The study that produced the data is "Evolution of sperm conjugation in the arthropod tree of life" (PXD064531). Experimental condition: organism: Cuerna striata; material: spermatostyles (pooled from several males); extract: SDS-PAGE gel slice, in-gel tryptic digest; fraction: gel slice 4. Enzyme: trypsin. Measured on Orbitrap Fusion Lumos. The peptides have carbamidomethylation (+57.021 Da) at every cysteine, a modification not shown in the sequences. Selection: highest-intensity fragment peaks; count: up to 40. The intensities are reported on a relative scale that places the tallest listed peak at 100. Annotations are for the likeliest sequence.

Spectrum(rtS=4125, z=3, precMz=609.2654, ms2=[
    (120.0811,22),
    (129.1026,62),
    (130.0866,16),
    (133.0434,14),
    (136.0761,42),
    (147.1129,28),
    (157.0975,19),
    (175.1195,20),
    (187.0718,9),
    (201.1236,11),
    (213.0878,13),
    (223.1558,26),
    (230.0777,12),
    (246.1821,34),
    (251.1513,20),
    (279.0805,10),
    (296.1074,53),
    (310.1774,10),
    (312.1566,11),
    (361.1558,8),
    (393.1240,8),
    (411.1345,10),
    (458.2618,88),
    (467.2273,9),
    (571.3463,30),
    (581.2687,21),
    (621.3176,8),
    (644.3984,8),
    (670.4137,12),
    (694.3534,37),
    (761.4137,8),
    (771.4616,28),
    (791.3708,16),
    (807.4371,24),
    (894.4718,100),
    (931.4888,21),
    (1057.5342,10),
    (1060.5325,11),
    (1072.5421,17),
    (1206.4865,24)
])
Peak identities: 147.1129 [y1] | 310.1774 [y2] | 251.1513 [b2] | 694.3534 [b7] | 1206.4865 [b11] | 129.1026 [y1-H2O] | 130.0866 [y1-NH3] | 223.1558 [a2] | 120.0811 [Imm-F] | 133.0434 [Imm-C(cam)] | 136.0761 [Imm-Y]
Peptide: HLLGDSASQCDYFYK, carrying a sodium ion in place of a proton (+21.982 Da) at an undetermined site
Reliability: 0.40
Other candidates: other (0.60)